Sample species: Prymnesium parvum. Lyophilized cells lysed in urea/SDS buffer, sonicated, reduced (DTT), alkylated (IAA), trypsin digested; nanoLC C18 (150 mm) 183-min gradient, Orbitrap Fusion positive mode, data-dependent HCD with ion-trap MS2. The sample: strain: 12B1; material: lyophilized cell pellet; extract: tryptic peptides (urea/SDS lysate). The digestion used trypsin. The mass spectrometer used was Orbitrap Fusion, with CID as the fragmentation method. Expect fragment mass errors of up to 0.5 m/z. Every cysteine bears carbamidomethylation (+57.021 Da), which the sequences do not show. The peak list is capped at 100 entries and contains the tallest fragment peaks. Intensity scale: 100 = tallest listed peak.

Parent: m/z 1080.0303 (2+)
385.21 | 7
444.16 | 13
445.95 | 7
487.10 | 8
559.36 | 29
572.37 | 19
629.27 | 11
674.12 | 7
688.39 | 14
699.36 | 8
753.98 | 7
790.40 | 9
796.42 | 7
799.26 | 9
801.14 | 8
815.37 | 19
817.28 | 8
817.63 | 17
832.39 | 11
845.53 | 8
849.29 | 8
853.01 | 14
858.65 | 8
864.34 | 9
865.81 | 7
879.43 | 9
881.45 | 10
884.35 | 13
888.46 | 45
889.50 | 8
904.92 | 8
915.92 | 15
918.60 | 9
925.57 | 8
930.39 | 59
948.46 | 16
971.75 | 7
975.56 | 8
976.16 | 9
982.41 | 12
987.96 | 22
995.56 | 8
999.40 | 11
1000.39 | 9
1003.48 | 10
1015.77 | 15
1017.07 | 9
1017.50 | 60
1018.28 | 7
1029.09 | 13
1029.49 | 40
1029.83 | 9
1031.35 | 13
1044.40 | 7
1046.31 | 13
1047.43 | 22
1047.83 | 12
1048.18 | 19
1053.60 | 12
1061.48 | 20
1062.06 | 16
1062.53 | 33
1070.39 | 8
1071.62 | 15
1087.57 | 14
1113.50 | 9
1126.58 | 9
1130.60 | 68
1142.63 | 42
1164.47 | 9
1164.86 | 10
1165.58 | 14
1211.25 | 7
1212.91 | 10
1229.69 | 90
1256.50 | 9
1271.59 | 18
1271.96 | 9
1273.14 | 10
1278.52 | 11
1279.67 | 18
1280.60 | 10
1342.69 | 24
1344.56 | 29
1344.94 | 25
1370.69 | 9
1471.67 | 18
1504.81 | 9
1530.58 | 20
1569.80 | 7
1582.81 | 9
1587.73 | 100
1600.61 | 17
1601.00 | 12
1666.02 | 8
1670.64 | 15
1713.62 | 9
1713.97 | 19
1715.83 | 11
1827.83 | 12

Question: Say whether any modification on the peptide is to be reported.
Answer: None.

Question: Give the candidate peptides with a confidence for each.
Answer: LAGSDKGWDVIEAEELNGQK, 0.99

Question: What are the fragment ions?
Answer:
| m/z | ion |
|---|---|
| 444.16 | b5+ |
| 559.36 | y5+ |
| 572.37 | b6+ |
| 629.27 | b7+ |
| 688.39 | y6+ |
| 801.14 | b15++ |
| 815.37 | b8+ |
| 817.63 | y7+ |
| 858.65 | y15++ |
| 888.46 | y8+ |
| 889.50 | y8+ 13C |
| 930.39 | b9+ |
| 987.96 | y18++ |
| 999.40 | y9-H2O+ |
| 1000.39 | y9-H2O+ 13C |
| 1017.50 | y9+ |
| 1029.49 | b10+ |
| 1130.60 | y10+ |
| 1142.63 | b11+ |
| 1229.69 | y11+ |
| 1271.59 | b12+ |
| 1342.69 | b13+ |
| 1344.56 | y12+ |
| 1471.67 | b14+ |
| 1530.58 | y13+ |
| 1569.80 | y14-H2O+ |
| 1582.81 | b15-H2O+ |
| 1587.73 | y14+ |
| 1600.61 | b15+ |
| 1713.97 | b16+ |
| 1715.83 | y15+ |
| 1827.83 | b17+ |

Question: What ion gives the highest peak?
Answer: At m/z 1587.73 the ion is y14+, which denotes the last 14 residues (GWDVIEAEELNGQK), charge 1+.

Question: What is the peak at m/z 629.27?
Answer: What appears at m/z 629.27 is b7+, namely the first 7 residues (LAGSDKG), charge 1+.